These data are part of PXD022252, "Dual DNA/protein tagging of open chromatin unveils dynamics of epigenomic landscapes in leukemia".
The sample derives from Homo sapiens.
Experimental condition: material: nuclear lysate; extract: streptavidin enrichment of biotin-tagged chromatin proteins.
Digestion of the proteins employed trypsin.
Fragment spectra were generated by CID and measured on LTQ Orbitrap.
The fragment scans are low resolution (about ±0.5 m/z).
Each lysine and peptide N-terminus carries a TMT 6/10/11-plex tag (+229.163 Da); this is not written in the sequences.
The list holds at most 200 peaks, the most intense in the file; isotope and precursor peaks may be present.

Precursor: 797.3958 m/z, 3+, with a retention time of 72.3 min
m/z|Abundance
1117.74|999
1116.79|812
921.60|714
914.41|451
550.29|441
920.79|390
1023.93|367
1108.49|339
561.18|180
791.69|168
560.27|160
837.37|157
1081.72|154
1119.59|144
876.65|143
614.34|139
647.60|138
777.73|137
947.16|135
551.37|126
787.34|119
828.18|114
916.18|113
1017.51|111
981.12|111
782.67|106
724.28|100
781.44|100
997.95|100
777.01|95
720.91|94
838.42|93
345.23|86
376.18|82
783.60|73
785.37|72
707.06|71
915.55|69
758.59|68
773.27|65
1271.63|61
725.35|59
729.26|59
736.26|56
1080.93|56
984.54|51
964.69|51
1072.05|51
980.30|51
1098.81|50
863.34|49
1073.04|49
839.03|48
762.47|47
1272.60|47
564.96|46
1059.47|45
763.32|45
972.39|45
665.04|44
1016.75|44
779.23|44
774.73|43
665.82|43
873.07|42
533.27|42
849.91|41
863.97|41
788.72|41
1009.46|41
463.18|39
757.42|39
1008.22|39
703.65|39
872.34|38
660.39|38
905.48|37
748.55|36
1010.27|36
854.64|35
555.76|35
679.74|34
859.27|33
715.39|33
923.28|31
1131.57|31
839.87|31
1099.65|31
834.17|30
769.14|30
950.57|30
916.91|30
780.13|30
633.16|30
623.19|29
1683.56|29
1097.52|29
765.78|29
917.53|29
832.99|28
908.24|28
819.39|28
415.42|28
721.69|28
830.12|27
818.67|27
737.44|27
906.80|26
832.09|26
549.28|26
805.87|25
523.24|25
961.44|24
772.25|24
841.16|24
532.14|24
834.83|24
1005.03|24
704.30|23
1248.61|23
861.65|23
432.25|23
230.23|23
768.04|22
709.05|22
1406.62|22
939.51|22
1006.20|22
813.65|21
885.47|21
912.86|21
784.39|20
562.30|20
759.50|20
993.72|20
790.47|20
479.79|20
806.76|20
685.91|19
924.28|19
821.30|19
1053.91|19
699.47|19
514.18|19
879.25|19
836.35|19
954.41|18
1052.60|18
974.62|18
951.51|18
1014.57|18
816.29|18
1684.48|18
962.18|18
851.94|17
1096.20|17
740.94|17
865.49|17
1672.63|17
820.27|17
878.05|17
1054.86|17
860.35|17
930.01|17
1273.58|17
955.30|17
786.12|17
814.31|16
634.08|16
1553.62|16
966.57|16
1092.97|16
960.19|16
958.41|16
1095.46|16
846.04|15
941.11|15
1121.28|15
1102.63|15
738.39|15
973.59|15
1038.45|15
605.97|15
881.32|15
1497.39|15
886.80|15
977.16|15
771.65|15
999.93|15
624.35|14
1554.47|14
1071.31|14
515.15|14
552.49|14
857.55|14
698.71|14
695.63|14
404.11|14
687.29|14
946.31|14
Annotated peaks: nothing assigned
Putative IDs: no reliable match